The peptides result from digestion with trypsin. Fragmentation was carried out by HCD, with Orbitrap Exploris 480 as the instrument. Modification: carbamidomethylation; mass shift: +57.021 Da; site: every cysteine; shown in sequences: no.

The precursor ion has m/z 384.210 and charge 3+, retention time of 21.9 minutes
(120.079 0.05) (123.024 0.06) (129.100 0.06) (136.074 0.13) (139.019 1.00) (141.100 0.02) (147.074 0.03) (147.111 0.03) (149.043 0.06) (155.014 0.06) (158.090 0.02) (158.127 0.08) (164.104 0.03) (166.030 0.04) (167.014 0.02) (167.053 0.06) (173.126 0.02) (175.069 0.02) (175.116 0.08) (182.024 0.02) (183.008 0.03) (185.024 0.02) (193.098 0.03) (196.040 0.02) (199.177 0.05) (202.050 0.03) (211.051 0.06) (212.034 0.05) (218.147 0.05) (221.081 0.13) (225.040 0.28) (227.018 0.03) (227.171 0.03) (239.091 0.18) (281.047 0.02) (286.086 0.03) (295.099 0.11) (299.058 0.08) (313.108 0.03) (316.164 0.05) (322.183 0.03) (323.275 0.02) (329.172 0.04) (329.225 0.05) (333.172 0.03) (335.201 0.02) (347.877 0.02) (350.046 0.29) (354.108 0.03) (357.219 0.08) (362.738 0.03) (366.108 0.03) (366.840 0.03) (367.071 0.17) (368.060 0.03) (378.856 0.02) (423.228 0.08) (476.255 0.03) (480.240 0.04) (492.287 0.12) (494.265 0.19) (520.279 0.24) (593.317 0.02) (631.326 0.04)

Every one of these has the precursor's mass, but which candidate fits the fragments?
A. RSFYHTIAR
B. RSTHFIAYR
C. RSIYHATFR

C (RSIYHATFR). Matching b and y ions: 1 for A, 1 for B and 9 for C.

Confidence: near certain, 99%
Assigned peaks:
  120.079 immonium F
  136.074 immonium Y
  158.090 y1-NH3
  175.116 y1
  316.164 y5++
  322.183 y2
  329.172 b5++
  329.225 a3
  357.219 b3
  423.228 y3
  476.255 y4-H2O
  492.287 a4
  494.265 y4
  520.279 b4
  631.326 y5